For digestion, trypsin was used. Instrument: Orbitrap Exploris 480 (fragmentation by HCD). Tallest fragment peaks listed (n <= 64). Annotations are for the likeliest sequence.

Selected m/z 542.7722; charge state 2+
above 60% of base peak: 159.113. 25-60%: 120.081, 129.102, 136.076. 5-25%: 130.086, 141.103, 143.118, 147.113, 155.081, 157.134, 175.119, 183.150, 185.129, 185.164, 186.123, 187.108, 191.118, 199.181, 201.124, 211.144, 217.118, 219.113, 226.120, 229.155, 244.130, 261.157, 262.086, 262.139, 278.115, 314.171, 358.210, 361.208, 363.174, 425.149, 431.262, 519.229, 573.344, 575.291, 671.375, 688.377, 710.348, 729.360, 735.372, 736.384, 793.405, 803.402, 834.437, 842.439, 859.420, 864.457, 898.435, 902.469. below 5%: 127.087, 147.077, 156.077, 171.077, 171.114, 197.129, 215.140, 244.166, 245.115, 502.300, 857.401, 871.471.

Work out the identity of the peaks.
  147.113 y1
  262.139 y2
  361.208 y3
  735.372 y6
  898.435 y7
  187.108 b2
  129.102 y1-18
  130.086 y1-17
  244.130 y2-18
  245.115 y2-17
  671.375 y6-64
  834.437 y7-64
  159.113 a2
  425.149 internal YNM[Oxidation]
  136.076 Y immonium

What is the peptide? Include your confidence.
SVYNM[Oxidation]IVDK 0.99

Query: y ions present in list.
y1, y2, y3, y6 and y7.

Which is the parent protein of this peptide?
T-complex protein 1 subunit zeta (CCT6, A0ABP0AVZ5, Sporothrix eucalyptigena), residues 398 to 406 (other genes whose proteins hold it: 1).

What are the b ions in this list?
b2.

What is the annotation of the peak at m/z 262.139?
For m/z 262.139, the assignment is y2: the last 2 residues (DK), charge 1+.